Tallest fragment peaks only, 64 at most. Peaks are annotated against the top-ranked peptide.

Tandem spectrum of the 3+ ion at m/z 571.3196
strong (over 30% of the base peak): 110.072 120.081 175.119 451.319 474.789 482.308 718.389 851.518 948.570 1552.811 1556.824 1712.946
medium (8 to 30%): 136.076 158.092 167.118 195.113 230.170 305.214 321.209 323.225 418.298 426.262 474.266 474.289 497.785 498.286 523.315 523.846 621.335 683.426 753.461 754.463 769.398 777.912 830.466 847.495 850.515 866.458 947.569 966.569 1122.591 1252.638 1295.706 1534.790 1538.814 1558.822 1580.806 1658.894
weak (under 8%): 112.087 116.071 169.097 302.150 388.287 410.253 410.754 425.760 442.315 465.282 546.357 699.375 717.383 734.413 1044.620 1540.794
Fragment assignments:
m/z 175.12: y1 +R
m/z 474.27: y4 +GLE
m/z 621.34: y5 +F
m/z 718.39: y6 +P
m/z 1122.59: y10
m/z 734.41: b4
m/z 847.50: b5 +L
m/z 497.79: b6(2+) +F
m/z 1295.71: b9 +PFG
m/z 158.09: y1-NH3
m/z 717.38: b4-NH3
m/z 830.47: b5-NH3
m/z 302.15: int(PFG)
m/z 112.09: Imm-R-NH3
m/z 120.08: Imm-F
m/z 305.21: intact tag
m/z 498.29: b6(2+) M+1
Putative IDs:
1. [+304.2071]-REGSLFPFGLER (confidence 99%)
PTMs: a TMTpro tag on the N-terminus; Bonds covered: 8 of 11; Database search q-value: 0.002; Source protein: Nidogen-1 (NID1, A0A9F2R418); Protein positions: 24-35; Specificity: one end was not made by the enzyme

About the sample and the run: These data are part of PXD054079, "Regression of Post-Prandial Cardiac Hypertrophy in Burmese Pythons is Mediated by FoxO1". Sample source (organism): Python bivittatus. The sample: material: heart ventricle tissue; mixed: pooled feeding timepoints (TMT multiplex). Proteolysis was carried out with trypsin. MS instrument: Q Exactive HF-X. Note that fragments of known charge are reported as if singly charged.